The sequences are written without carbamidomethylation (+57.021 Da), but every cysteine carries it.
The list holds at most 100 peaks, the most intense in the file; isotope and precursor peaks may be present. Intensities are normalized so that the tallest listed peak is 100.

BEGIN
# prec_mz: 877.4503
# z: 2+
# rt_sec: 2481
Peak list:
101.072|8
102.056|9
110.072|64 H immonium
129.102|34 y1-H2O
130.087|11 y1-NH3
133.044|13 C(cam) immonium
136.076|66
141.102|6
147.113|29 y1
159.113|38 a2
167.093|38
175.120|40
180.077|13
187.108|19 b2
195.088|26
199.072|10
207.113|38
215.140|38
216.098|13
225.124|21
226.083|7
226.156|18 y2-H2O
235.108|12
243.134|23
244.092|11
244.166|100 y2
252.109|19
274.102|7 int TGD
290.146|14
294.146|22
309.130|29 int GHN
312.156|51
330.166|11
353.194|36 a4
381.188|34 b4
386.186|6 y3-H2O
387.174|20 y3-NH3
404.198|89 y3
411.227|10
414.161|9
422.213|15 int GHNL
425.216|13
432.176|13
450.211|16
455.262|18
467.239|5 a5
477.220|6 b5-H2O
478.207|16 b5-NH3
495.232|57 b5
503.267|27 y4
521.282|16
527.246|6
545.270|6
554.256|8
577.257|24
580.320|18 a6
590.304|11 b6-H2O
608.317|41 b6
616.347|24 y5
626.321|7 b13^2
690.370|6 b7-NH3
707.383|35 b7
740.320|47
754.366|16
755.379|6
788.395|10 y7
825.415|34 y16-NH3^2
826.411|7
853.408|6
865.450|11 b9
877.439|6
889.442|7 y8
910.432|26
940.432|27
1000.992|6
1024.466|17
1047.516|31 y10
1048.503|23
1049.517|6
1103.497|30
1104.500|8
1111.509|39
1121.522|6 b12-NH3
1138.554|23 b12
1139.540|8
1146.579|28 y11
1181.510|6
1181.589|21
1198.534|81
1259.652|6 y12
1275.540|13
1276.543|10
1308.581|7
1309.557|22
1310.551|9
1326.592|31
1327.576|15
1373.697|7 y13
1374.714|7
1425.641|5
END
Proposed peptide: SVGHNLVSATGDIVCPK
P(correct): 0.99
Error: +1.8 ppm; Matched intensity: 46%; Backbone bonds with an ion: 12 of 16; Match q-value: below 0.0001; Protein: Uncharacterized protein (HMPREF9195_00962, A0AA87NMW7); Protein positions: 12-28; Order not shown by the fragments: S1-V2, G3-H4, S8-A9, G11-D12
Apparently also in the isolation window: AYNEGDYDASIEYSR [z=2] - y1 175.120, b2 235.108, y3 425.216, y4 554.256, y8 940.432, y9 1103.497

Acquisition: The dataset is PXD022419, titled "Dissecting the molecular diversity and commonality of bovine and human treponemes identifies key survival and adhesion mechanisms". Digestion: trypsin. Acquired on Q Exactive.